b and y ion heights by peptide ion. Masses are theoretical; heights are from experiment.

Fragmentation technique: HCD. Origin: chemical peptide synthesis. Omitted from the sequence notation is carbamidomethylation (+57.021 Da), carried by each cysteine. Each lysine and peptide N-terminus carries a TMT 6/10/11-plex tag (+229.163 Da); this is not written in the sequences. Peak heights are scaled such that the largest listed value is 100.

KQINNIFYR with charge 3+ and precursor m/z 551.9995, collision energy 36
175.119 30 y1
294.218 10 b1 2+
338.182 4 y2
358.247 21 b2 2+
414.789 9 b3 2+
471.810 24 b4 2+
485.251 10 y3
528.832 100 b5 2+
585.374 38 b6 2+
587.428 4 b1
598.335 6 y4
658.908 18 b7 2+
712.378 8 y5
715.487 3 b2
740.440 14 b8 2+
826.421 19 y6
939.505 9 y7
942.614 1 b4
1056.657 3 b5
1067.563 14 y8
1169.741 2 b6

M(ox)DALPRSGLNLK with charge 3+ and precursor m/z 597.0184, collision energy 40
376.276 64 y1
377.206 8 b1
489.360 32 y2
492.233 12 b2
557.351 36 y8 2+
563.270 16 b3
603.403 44 y3
613.893 20 y9 2+
649.411 100 y10 2+
676.354 16 b4
706.925 44 y11 2+
716.487 8 y4
773.508 36 y5
860.540 36 y6
1016.641 4 y7
1113.694 8 y8

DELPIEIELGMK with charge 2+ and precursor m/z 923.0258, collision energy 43
345.197 53 b1
376.276 22 y1
474.240 100 b2
507.316 9 y2
564.338 21 y3
587.324 37 b3
677.422 11 y4
684.377 9 b4
797.461 6 b5
806.464 6 y5
919.548 4 y6
926.503 11 b6
1039.587 2 b7
1048.591 3 y7
1168.630 3 b8
1258.728 4 y9

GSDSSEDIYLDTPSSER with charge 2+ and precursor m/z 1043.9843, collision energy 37
175.119 47 y1
287.192 13 b1
304.162 6 y2
374.224 8 b2
391.194 6 y3
478.226 4 y4
489.251 48 b3
575.278 22 y5
576.283 13 b4
663.315 9 b5
676.326 61 y6
791.353 6 y7
792.357 10 b6
904.437 3 y8
907.384 100 b7
1020.468 23 b8
1067.500 4 y9
1180.584 14 y10
1183.532 10 b9
1295.611 3 y11
1296.616 4 b10
1411.643 7 b11
1598.718 4 y14

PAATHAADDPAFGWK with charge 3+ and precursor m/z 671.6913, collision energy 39
354.206 99 b5 2+
376.276 73 y1
389.724 58 b6 2+
398.260 12 b2
425.243 23 b7 2+
467.771 6 y6 2+
469.297 30 b3
482.756 34 b8 2+
540.270 100 b9 2+
562.355 34 y2
570.345 87 b4
588.796 18 b10 2+
619.377 70 y3
624.315 7 b11 2+
707.404 18 b5
766.445 44 y4
778.441 8 b6
837.482 18 y5
849.478 4 b7
934.535 33 y6
964.505 5 b8
1079.532 11 b9
1235.626 2 y9

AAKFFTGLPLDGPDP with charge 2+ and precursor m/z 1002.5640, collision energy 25
301.207 1 b1
328.150 5 y3
500.199 5 y5
613.283 2 y6
647.900 14 b8 2+
696.426 2 b9 2+
710.336 34 y7
729.502 2 b3
752.968 15 b10 2+
810.482 100 b11 2+
838.992 18 b12 2+
876.571 2 b4
880.441 2 y9
887.519 4 b13 2+
945.032 91 b14 2+
1023.639 2 b5
1124.687 3 b6
1181.708 3 b7
1294.792 32 b8
1504.929 4 b10
1619.956 4 b11
1676.978 3 b12

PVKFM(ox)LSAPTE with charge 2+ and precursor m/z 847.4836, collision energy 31
148.060 2 y1
249.108 9 y2
346.161 71 y3
417.198 11 y4
426.291 4 b2
539.330 10 b5 2+
595.872 20 b6 2+
639.388 51 b7 2+
674.907 100 b8 2+
723.433 3 b9 2+
773.957 22 b10 2+
783.549 4 b3
930.618 4 b4
1077.653 3 b5
1190.737 2 b6
1277.769 6 b7
1348.806 11 b8